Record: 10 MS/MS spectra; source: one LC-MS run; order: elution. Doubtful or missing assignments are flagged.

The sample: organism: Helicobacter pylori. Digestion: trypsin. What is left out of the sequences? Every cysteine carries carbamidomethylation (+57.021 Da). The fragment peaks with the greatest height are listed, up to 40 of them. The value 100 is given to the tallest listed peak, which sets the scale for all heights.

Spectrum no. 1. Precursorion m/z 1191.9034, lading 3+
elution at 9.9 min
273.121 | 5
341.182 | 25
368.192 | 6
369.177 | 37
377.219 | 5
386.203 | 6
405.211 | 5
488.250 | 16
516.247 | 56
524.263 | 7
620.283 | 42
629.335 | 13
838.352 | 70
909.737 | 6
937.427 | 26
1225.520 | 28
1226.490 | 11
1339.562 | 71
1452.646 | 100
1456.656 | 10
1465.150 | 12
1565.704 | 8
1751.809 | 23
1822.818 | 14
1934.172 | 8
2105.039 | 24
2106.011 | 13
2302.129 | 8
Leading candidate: QSGLFIQSEVDEHPALAWLLNCQVSMGEMQR
Confidence in the match: strong
Cleavages seen: 9 of 30
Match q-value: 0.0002
Source protein: Tryptophan--tRNA ligase (trpS, P56396)
Residues whose order the peaks leave open: Q1-G3, F5-A17, W18-L19, C22-Q23, S25-M26, G27-R31
Marked peaks: 1452.646 (y12) | 1339.562 (y11) | 838.352 (y7) | 516.247 (b5-NH3) | 620.283 (y5) | 369.177 (b4-NH3) | 1225.520 (y10) | 937.427 (y8) | 2105.039 (b19-NH3) | 1751.809 (y14) | 629.335 (b6-NH3) | 386.203 (b4) | 368.192 (b4-H2O) | 273.121 (b3)

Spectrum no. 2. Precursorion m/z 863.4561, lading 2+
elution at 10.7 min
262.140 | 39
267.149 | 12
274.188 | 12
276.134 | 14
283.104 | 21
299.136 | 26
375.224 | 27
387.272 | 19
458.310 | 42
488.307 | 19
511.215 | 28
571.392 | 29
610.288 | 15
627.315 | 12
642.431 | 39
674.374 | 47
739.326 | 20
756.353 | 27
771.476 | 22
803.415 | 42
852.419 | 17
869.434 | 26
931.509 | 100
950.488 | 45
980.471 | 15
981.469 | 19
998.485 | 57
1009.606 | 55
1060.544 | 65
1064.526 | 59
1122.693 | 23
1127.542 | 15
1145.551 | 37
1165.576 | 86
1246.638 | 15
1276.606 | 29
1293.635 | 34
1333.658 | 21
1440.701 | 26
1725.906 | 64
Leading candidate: DESNSAIGSLLHELLK
Confidence in the match: weak
Marked peaks: 1725.906 (parent) | 1009.606 (y9) | 1122.693 (y10)
Apparently also in the isolation window: QGNLDVELEFFQTNFEGEIIDK/3 at m/z 862.42, with 262.140 (y2) | 375.224 (y3) | 488.307 (y4) | 674.374 (y6) | 756.353 (b7) | 803.415 (y7) | 869.434 (b8) | 950.488 (y8) | 998.485 (b9) | 1064.526 (y9) | 1145.551 (b10) | 1165.576 (y10) | 1293.635 (y11) | 1440.701 (y12)

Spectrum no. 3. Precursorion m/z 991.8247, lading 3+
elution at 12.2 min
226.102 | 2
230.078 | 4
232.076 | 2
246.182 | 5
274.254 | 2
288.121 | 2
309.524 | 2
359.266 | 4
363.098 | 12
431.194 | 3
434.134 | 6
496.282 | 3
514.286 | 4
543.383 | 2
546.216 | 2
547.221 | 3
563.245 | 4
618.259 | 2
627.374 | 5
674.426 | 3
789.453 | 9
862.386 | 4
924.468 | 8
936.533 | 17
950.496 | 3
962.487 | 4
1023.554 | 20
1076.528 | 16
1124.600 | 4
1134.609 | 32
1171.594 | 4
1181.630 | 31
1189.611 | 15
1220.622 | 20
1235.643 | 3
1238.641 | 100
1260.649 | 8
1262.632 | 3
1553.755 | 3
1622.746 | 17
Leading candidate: LLGETLGYDNIACSDIGGTSFDMALIVK
Confidence in the match: very strong
Cleavages seen: 17 of 27
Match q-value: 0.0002
Residues whose order the peaks leave open: L1-T5, G7-D9, C13-D15, A24-L25, V27-K28
Marked peaks: 1238.641 (y12) | 1181.630 (y11) | 1023.554 (y9) | 1220.622 (y12-H2O) | 1622.746 (b15) | 936.533 (y8) | 1076.528 (b10) | 1189.611 (b11) | 363.098 (internal CSD) | 789.453 (y7) | 1260.649 (b12) | 434.134 (internal ACSD) | 627.374 (b6) | 246.182 (y2) | 1124.600 (y10) | 514.286 (b5) | 1171.594 (b11-H2O) | 962.487 (b9) | 359.266 (y3) | 230.078 (internal DN) | 496.282 (b5-H2O) | 431.194 (internal DMAL) | 674.426 (y6) | 543.383 (y5) | 232.076 (internal AC) | 288.121 (internal GET)

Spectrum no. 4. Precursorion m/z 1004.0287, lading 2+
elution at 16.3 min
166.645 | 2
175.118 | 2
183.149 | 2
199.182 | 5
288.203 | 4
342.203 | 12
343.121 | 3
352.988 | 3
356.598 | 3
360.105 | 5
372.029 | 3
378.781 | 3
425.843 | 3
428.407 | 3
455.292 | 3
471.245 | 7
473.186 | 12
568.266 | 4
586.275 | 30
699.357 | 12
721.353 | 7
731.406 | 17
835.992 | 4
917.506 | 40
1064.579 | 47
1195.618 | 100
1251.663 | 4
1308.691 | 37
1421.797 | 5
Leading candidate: ILDEDLIMFSVSENLIR
Confidence in the match: very strong
Cleavages seen: 10 of 16
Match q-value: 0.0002
Residues whose order the peaks leave open: I1-D3, S10-V11, S12-L15
Marked peaks: 1195.618 (y10) | 1064.579 (y9) | 917.506 (y8) | 1308.691 (y11) | 586.275 (b5) | 731.406 (y6) | 342.203 (b3) | 473.186 (internal LDED) | 699.357 (b6) | 471.245 (b4) | 1421.797 (y12) | 360.105 (internal DED) | 199.182 (a2) | 288.203 (y2) | 568.266 (b5-H2O) | 175.118 (y1)

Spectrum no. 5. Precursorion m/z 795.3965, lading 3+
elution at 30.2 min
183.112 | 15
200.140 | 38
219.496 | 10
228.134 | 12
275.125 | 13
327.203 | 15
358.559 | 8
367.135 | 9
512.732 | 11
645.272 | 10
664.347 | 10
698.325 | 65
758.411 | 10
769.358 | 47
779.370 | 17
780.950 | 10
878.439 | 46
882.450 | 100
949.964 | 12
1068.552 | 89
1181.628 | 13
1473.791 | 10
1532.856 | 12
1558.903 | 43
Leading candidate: none found

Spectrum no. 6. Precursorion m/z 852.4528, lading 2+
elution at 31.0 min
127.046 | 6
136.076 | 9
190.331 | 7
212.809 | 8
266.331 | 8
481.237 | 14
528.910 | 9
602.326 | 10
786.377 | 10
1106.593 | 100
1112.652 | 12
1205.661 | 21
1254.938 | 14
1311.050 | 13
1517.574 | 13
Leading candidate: ELANAVIDYLLENAR
Confidence in the match: weak
Marked peaks: 1106.593 (y9) | 1205.661 (y10) | 481.237 (b5-H2O) | 602.326 (y5) | 136.076 (Imm-Y)

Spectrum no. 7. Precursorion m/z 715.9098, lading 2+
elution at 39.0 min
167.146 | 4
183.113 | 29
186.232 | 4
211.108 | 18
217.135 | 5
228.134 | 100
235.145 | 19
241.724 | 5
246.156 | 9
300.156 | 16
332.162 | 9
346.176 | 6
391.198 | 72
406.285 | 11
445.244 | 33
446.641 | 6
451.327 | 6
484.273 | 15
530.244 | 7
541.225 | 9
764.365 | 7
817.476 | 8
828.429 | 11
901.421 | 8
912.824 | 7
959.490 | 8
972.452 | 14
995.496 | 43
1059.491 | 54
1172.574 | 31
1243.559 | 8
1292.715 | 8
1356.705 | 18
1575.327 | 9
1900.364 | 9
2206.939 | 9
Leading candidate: not identified

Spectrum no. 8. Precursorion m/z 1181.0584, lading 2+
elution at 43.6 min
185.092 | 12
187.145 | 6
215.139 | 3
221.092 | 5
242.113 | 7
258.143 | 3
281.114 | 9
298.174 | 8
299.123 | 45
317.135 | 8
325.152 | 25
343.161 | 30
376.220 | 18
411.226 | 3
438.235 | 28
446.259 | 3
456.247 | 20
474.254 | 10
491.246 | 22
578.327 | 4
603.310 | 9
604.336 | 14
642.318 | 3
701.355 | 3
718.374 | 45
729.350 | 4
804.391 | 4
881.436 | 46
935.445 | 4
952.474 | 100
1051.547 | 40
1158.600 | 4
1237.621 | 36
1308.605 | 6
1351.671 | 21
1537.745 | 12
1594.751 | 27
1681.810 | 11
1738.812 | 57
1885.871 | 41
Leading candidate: SATTLFGSGWNWATYNLDTQK
Confidence in the match: moderate
Not ruled out: SATTLFGSGWNWTAYNLDTQK (very weak)
These differ by one swap of neighbours.
Marked peaks (top candidate): 881.436 (y7) | 718.374 (y6) | 343.161 (b4-H2O) | 491.246 (y4) | 456.247 (b5-H2O) | 376.220 (y3) | 604.336 (y5) | 474.254 (b5) | 603.310 (b6-H2O) | 242.113 (b3-H2O) | 1308.605 (b12) | 804.391 (b9-H2O) | 446.259 (a5) | 258.143 (y2-NH3)

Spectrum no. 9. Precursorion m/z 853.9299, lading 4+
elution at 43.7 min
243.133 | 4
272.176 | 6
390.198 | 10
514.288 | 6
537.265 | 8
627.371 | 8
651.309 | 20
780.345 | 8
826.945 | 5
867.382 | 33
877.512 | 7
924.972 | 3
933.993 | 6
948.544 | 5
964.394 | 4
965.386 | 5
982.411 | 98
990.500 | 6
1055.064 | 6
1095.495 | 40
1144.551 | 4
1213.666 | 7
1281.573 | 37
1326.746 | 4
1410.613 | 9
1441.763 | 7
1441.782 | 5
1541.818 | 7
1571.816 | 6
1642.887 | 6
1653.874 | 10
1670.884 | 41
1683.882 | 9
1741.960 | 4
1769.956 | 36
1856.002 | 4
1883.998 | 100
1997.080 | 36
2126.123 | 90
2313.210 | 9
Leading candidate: IHALNDPVVLEHFSFEMLEGMSLQASQELK
Confidence in the match: very weak
Not ruled out: IHAINDPVVLEHFSFEMLEGMSLQASQELK (very weak)
Mass alone cannot separate the I and L versions.
Marked peaks (top candidate): 990.500 (b17++) | 924.972 (b16++)
Apparently also in the isolation window: SLIEALIHAGAHLDTQVNIEWLDSENFNEK/4 at m/z 852.43, with 390.198 (y3) | 514.288 (b5) | 537.265 (y4) | 627.371 (b6) | 651.309 (y5) | 867.382 (y7) | 877.512 (b8) | 982.411 (y8) | 1095.495 (y9) | 1213.666 (b12) | 1281.573 (y10) | 1326.746 (b13) | 1410.613 (y11) | 1441.782 (b14) | 1670.884 (b16) | 1769.956 (b17) | 1883.998 (b18) | 1997.080 (b19) | 2126.123 (b20)

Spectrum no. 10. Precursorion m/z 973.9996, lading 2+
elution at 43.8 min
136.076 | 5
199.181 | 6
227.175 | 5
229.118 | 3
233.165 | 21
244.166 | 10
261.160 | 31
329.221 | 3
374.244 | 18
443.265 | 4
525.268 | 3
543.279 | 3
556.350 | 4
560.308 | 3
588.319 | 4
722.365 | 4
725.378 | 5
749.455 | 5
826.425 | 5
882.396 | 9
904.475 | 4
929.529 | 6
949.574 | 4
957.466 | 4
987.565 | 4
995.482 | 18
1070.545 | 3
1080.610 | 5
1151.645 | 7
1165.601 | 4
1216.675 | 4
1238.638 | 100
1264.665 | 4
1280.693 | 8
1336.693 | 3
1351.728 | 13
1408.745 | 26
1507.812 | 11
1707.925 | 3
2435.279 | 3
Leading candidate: IDYGFAEAMTVYGIIGVK
Confidence in the match: strong
Cleavages seen: 7 of 17
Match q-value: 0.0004
Source protein: Small ribosomal subunit protein uS3 (rpsC, P56010)
Residues whose order the peaks leave open: I1-D2, Y3-F5, T10-V11, Y12-K18
Marked peaks: 1351.728 (y13) | 1280.693 (y12) | 1151.645 (y11) | 1080.610 (y10) | 749.455 (y7) | 136.076 (Imm-Y) | 949.574 (y9) | 229.118 (b2)